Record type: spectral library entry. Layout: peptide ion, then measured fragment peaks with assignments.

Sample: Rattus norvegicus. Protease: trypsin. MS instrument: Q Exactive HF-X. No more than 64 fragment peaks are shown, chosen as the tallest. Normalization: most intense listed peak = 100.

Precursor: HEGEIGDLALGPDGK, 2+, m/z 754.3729
204.13 45
207.11 6
212.10 6
213.09 12
214.10 10
214.12 6
218.15 7
221.10 10
230.11 12
239.11 40 a2
244.09 7
244.17 22
249.10 26 b2-H2O
250.08 6
267.11 84 b2
268.11 8
270.11 11 GPD internal
283.14 6
306.12 9 b3-H2O
319.16 8 y3
324.13 6 b3
327.13 8 GPDG internal
357.18 7
380.20 6
398.20 12 y4-H2O
416.21 38 y4
425.18 8 a4
430.23 18
453.17 33 b4
454.18 7
455.22 15 y5-H2O
456.25 10
473.23 100 y5
474.24 15
538.26 11 a5
566.26 21 b5
586.32 40 y6
623.28 6 b6
642.31 10
657.36 20 y7
720.30 5 b7-H2O
736.36 6
736.85 6
737.36 9
738.30 18 b7
745.36 5 parent-H2O(2+)
770.44 17 y8
823.39 7 a8
833.38 5 b8-H2O
851.39 13 b8
894.43 6 a9
904.43 8 b9-H2O
922.42 27 b9
923.44 11
942.49 21 y10
1007.51 7 a10
1035.51 14 b10
1036.50 7
1055.58 13 y11
1092.53 12 b11
1184.60 5 y12
1241.63 31 y13
1370.68 19 y14
1371.66 5
Confidence: 0.99